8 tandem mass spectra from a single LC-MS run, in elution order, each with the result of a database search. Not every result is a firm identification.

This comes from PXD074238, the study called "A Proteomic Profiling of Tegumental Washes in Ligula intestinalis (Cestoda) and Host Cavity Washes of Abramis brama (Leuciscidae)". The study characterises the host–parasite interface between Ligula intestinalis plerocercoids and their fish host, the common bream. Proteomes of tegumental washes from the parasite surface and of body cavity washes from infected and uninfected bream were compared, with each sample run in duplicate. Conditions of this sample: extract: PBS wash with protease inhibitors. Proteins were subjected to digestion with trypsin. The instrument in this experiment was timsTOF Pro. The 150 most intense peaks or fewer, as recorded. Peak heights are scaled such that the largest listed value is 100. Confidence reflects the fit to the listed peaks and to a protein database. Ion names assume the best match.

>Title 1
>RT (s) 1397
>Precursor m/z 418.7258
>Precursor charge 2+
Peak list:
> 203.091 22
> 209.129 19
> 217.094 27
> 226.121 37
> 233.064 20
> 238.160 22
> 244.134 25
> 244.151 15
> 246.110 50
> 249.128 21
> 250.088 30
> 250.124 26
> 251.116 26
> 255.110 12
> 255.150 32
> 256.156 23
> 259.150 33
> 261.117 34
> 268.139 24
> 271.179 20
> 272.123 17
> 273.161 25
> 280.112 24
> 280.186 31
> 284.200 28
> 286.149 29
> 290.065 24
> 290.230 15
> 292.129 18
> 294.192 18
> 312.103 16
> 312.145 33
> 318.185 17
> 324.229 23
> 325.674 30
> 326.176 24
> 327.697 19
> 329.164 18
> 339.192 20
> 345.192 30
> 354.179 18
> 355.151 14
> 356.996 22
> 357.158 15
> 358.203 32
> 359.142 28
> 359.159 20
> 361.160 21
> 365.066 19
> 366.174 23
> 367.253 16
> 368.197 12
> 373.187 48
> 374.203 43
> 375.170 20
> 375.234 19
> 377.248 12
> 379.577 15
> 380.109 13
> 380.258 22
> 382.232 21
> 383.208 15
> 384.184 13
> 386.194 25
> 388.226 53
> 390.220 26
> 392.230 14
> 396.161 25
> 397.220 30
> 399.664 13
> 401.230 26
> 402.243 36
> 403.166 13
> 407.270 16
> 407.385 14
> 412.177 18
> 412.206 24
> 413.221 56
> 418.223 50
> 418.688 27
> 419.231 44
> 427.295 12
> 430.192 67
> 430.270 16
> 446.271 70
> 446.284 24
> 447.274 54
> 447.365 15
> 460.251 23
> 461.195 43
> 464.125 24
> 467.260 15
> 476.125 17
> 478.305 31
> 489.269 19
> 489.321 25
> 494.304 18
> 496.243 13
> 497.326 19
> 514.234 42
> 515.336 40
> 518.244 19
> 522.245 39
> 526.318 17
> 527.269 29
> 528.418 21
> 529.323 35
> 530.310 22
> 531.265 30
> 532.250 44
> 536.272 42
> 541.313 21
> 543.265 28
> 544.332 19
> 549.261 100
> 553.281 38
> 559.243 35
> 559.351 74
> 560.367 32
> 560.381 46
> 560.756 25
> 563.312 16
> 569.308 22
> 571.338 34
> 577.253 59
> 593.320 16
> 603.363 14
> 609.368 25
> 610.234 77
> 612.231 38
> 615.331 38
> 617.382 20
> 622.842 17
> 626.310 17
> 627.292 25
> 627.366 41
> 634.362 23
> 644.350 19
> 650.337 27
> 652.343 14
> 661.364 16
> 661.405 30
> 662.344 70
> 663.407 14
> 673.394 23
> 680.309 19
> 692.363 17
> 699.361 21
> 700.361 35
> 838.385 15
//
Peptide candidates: not identified

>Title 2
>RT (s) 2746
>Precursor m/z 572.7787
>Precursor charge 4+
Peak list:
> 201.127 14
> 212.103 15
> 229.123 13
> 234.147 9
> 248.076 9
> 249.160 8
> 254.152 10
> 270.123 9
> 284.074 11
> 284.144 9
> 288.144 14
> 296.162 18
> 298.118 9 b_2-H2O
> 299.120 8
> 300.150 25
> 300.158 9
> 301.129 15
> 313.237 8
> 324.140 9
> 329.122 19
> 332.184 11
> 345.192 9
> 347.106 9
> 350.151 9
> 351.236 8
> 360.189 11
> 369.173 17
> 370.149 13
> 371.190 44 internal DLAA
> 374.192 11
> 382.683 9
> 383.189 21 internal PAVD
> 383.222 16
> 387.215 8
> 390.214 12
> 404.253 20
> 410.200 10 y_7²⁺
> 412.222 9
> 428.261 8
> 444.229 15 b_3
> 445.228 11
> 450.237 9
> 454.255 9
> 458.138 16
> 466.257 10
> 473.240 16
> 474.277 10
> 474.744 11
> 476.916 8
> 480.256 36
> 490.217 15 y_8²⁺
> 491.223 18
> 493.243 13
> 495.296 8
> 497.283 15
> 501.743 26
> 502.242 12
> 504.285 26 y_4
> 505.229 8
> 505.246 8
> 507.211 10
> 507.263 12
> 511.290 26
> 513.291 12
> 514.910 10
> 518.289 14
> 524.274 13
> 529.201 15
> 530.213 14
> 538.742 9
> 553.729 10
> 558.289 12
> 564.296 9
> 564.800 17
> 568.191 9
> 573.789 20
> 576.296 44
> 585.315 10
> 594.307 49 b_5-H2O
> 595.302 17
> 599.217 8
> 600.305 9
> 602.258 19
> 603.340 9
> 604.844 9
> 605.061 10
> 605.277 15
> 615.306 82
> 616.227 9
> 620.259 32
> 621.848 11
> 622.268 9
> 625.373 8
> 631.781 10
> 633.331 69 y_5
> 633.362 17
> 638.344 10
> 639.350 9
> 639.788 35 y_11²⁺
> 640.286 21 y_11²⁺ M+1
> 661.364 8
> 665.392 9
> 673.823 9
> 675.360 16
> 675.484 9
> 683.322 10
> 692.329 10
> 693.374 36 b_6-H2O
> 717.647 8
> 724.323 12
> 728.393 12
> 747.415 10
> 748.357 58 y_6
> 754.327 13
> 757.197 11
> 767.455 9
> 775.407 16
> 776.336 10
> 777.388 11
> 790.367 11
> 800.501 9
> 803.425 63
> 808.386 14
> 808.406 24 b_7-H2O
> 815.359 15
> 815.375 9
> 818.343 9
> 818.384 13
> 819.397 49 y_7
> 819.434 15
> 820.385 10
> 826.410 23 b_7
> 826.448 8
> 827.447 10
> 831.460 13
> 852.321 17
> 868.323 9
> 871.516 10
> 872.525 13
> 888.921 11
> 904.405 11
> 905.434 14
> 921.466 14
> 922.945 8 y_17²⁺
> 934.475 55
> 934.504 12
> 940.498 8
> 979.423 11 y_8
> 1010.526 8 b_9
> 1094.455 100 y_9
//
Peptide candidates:
  EWKPAVDLAAIDC[Carbamidomethyl]AN[Deamidated]ESNRK (90%)
Mods: carbamidomethylation on C13 and deamidation on N15
Molecular formula: C97H154N28O34S
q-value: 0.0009
Stretches of unproven order: E1-K3, P4-D7, L8-A9, A10-I11, S17-K20

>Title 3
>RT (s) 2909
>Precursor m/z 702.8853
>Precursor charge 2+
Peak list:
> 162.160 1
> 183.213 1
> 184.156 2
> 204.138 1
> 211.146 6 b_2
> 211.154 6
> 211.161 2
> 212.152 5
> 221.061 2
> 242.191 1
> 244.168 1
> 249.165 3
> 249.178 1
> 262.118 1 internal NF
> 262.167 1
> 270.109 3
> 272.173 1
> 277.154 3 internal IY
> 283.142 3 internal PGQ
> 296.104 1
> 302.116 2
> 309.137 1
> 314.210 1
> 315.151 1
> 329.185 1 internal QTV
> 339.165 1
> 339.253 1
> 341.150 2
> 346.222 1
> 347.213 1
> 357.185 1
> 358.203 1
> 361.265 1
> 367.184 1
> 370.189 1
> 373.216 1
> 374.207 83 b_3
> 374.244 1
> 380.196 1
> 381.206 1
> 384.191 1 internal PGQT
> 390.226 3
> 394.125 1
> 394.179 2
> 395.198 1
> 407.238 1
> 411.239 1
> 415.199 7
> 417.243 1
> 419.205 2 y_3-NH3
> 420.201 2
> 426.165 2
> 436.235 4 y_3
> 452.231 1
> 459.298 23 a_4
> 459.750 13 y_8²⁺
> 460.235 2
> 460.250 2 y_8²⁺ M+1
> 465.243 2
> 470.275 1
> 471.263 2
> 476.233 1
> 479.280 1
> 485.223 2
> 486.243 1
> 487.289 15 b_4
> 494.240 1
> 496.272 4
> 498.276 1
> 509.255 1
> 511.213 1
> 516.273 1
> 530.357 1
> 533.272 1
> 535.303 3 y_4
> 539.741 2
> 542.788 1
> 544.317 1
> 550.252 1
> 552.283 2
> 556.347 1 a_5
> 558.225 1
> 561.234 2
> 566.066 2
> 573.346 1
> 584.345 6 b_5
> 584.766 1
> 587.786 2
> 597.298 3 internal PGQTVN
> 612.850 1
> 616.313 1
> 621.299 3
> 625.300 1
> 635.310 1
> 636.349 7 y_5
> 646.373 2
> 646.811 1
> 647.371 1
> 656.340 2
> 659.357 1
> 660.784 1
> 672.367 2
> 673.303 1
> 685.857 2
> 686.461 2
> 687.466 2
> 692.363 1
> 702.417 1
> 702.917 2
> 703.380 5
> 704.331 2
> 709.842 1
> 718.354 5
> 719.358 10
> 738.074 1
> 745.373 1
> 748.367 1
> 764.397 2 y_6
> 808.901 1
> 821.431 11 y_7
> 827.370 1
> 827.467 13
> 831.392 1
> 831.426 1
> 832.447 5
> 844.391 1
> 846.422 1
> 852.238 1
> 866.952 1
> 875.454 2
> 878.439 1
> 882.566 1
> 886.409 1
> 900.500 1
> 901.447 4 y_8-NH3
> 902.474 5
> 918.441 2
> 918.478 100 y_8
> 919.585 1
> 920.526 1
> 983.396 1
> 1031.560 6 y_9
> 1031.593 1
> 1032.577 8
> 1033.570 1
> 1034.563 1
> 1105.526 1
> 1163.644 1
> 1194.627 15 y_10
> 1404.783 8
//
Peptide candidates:
  PIYIPGQTVNFR (99%)
Mods: none
Molecular formula: C66H101N17O17
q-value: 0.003
Stretches of unproven order: P1-I2, N10-R12

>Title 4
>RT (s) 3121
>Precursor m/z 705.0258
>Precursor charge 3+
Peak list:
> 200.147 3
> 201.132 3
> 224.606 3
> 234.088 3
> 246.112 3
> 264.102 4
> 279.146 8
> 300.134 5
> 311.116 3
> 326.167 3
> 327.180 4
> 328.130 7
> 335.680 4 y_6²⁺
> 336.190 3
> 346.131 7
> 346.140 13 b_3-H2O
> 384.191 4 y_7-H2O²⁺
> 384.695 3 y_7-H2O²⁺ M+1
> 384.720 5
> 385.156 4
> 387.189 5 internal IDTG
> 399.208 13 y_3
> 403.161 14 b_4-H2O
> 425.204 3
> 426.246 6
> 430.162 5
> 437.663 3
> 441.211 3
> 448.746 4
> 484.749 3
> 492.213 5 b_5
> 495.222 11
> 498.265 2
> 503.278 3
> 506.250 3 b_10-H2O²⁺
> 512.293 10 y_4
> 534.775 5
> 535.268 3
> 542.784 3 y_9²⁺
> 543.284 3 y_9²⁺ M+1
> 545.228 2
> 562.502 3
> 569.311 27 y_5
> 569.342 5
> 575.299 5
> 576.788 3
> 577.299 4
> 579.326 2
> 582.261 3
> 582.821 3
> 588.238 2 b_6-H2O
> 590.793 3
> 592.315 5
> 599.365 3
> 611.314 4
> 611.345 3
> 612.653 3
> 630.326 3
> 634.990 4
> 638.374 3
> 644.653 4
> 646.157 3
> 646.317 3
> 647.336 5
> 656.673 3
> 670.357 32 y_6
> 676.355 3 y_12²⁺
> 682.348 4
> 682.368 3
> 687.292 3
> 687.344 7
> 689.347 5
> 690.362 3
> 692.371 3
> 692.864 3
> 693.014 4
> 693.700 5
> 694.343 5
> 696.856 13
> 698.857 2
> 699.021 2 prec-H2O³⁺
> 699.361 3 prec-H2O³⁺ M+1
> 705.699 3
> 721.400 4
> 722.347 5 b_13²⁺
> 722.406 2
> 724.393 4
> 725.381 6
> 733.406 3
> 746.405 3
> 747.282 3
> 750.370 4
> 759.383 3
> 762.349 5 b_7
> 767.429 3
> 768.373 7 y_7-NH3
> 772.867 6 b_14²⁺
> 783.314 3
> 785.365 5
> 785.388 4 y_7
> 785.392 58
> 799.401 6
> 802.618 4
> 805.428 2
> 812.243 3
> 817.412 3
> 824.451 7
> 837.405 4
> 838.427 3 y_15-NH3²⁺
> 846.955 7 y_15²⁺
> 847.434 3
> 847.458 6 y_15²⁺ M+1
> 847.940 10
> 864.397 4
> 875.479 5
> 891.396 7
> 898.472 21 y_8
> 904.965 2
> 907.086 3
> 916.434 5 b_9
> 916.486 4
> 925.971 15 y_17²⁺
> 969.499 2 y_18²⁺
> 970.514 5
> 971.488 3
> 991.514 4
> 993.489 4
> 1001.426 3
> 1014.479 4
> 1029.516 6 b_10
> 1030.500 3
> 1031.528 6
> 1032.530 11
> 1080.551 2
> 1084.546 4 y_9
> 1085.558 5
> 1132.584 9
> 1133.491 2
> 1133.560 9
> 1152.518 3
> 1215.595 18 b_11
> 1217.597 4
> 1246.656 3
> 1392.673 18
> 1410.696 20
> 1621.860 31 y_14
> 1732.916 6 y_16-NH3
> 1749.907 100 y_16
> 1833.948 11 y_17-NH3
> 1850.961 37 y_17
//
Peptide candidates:
  [Formyl]-FSTGANRPGIWIDTGIHSR (40%)
  [Formyl]-FSTGANRPGIWIDTGLHSR (40%)
  FS[Formyl]TGANRPGIWIDTGIHSR (5%)

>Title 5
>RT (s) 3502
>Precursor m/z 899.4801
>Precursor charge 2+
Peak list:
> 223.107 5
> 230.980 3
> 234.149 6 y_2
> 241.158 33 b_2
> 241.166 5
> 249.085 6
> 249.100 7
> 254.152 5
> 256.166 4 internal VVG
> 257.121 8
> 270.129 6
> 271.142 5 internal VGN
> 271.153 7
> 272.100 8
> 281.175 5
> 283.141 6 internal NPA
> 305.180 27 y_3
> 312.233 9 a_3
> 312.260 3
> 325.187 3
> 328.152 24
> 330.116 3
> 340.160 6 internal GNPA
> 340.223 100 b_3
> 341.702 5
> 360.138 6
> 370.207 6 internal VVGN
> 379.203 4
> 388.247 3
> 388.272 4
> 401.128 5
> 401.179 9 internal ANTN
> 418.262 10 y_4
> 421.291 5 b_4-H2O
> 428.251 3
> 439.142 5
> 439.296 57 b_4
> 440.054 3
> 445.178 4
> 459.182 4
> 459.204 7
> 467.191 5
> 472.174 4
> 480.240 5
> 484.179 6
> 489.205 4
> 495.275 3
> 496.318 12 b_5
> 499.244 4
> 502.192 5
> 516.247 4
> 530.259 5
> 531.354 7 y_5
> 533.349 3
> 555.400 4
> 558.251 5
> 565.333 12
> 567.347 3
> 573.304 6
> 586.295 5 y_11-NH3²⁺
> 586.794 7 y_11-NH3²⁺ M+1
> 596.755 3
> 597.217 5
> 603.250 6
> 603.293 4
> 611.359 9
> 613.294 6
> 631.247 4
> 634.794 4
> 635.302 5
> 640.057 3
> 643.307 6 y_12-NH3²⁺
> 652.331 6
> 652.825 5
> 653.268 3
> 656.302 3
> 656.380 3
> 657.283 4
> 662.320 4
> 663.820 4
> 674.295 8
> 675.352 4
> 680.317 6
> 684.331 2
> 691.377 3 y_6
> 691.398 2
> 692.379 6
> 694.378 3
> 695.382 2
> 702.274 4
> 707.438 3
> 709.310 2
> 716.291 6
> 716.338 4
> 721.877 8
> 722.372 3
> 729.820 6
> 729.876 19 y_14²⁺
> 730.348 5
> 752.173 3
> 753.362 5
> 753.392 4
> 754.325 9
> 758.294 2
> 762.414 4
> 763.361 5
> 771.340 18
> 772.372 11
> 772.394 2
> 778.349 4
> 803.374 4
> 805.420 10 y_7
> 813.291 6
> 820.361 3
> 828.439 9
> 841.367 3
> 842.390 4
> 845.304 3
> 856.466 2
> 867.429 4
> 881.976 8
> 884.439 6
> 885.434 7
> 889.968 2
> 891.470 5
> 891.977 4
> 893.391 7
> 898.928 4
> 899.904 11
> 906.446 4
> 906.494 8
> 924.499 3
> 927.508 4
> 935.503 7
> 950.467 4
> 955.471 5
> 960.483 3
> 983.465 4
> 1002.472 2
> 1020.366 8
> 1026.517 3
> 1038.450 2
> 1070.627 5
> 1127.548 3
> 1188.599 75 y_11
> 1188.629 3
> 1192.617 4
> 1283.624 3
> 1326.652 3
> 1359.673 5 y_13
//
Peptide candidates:
  [Formyl]-VLVVGNPANTNC[Carbamidomethyl]LIASK (90%)
Mods: formylation on the N-terminus and carbamidomethylation on C12
Molecular formula: C77H132N22O25S
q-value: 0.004
Stretches of unproven order: V1-L2, P7-T10, S16-K17

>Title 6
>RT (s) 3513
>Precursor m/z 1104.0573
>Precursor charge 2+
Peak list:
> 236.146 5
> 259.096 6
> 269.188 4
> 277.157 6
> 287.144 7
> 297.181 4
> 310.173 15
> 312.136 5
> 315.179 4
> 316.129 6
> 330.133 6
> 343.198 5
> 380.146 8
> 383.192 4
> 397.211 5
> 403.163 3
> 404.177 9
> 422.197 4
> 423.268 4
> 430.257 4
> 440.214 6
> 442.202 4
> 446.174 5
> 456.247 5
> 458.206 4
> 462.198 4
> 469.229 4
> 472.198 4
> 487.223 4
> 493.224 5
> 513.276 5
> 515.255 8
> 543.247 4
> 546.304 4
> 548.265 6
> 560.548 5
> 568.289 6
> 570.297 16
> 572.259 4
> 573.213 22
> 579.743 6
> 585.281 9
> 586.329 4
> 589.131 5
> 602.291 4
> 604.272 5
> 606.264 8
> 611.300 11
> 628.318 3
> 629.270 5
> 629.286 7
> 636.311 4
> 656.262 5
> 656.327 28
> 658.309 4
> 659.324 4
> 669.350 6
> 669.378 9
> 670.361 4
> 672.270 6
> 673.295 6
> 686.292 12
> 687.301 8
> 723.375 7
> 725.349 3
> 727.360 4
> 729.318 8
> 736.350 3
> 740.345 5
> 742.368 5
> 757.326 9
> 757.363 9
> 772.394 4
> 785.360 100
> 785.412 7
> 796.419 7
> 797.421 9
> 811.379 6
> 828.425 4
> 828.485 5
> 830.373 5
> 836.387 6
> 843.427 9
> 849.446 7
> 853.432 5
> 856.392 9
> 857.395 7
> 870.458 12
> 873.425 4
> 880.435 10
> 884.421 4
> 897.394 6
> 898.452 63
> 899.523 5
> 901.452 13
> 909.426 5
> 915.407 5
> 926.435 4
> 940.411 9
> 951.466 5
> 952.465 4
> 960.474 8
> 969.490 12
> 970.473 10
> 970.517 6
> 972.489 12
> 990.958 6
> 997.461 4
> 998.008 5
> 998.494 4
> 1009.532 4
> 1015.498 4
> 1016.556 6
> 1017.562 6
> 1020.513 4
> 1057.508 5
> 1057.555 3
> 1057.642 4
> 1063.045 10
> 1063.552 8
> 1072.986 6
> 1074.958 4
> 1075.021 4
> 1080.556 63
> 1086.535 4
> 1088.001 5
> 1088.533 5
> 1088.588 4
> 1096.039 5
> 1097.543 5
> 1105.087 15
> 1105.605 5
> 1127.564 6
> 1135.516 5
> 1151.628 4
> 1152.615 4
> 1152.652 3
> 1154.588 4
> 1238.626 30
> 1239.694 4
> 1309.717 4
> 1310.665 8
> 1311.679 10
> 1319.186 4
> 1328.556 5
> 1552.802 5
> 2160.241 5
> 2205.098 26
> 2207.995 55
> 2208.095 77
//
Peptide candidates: no confident match

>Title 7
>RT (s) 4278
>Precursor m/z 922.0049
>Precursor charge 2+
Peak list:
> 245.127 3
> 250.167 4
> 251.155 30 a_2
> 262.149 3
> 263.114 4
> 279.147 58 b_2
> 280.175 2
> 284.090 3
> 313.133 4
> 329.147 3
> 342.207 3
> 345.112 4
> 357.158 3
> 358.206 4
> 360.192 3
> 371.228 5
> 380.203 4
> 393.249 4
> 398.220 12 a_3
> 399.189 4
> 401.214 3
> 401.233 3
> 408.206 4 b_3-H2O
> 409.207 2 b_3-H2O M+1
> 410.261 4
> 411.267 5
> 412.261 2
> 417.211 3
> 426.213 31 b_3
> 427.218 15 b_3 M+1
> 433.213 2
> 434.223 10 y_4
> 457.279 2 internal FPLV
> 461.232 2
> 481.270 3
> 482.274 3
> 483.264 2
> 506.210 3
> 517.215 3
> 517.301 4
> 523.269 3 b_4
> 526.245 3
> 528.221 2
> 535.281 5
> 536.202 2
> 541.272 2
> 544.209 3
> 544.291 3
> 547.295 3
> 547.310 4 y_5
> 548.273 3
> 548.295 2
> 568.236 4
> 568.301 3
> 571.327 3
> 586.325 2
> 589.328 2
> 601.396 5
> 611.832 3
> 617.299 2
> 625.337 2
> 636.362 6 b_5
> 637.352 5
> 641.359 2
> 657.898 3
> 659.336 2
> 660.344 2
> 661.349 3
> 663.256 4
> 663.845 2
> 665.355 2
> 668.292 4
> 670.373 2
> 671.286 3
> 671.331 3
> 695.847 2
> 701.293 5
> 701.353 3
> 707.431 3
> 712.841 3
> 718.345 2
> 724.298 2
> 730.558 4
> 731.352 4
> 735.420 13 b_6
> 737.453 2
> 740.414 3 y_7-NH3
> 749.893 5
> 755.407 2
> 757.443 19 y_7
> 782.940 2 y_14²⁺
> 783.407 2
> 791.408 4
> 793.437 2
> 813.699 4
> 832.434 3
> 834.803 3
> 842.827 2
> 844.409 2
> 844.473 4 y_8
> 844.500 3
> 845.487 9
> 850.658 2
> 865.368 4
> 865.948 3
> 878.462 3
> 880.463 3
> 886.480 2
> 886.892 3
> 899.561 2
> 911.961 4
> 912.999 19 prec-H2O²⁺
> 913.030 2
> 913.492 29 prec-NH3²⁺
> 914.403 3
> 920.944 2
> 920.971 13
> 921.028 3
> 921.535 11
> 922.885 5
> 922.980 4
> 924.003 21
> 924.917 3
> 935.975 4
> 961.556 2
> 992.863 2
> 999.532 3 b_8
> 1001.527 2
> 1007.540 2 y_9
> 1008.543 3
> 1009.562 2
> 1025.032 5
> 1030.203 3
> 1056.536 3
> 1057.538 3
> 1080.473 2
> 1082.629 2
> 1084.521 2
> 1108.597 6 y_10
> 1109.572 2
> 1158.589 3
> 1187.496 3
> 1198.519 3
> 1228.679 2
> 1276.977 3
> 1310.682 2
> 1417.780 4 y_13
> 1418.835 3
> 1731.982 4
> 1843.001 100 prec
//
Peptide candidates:
  [Formyl]-IHFPLVTYSPIISAEK (90%)
Mods: formylation on the N-terminus
Molecular formula: C88H135N19O24
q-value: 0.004
Stretches of unproven order: I1-H2, P10-I11, S13-K16

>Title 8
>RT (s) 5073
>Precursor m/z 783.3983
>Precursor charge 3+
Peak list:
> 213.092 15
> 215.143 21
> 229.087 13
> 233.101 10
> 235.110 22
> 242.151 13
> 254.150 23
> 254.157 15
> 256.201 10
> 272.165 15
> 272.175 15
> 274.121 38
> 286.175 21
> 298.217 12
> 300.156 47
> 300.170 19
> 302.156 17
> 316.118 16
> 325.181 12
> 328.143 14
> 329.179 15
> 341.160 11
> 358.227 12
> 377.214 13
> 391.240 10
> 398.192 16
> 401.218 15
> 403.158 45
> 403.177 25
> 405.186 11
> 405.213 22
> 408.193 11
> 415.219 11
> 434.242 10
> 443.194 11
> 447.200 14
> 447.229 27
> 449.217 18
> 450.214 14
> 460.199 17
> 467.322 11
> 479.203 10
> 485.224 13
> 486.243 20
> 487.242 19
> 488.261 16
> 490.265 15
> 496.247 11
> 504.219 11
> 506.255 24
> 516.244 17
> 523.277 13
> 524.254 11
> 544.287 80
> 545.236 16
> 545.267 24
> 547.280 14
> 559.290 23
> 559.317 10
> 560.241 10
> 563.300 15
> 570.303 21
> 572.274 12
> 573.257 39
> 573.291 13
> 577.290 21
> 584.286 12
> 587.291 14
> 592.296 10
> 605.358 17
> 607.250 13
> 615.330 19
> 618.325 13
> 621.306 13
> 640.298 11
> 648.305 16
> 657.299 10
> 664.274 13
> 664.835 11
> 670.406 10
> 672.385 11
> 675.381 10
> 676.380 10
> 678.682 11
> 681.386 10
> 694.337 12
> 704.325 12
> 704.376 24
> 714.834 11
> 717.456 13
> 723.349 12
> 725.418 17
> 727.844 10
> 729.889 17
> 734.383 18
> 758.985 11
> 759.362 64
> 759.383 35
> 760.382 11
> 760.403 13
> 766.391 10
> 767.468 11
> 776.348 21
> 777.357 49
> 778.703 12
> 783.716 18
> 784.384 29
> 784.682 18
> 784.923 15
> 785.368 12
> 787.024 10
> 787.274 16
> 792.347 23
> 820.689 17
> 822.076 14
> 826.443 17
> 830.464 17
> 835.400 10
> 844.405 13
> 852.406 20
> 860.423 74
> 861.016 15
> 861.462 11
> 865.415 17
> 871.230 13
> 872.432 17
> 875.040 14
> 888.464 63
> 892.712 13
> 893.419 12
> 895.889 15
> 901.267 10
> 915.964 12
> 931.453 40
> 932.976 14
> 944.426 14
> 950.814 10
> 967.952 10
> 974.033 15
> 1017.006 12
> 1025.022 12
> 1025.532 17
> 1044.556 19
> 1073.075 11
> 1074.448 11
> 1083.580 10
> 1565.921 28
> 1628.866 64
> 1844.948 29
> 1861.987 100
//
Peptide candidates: no confident match